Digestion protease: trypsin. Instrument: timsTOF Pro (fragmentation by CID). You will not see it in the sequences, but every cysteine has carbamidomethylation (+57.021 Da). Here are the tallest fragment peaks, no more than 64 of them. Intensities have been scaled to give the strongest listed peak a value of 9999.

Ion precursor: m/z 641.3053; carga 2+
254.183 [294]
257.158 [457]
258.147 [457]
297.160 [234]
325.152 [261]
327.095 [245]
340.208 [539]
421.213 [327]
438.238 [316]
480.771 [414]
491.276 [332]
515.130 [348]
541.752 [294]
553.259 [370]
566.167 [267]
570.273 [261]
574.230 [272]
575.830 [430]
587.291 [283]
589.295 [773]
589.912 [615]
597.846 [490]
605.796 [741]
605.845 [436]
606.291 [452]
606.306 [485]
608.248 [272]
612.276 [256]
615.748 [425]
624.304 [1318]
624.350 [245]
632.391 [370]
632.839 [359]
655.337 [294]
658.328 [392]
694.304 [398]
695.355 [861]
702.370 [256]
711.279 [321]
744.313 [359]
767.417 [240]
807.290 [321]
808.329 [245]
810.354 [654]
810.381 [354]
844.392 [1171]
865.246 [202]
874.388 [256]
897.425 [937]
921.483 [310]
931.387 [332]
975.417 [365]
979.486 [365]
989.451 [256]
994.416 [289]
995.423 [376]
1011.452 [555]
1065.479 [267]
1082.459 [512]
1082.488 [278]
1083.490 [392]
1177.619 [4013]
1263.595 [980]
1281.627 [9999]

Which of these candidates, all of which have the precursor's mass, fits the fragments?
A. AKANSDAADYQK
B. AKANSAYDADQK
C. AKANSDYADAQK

Answer: A

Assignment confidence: almost certain
Peaks accounted for: y2-NH3 258.147 | y3-NH3 421.213 | y3 438.238 | y10++ 541.752 | y4 553.259 | b6 587.291 | y11++ 605.796 | y5-H2O 606.291 | y5 624.304 | b7 658.328 | y6 695.355 | y7 810.354 | b9 844.392 | b10-H2O 989.451 | y9-NH3 994.416 | y9 1011.452 | y10-NH3 1065.479 | y10 1082.488 | precursor 1281.627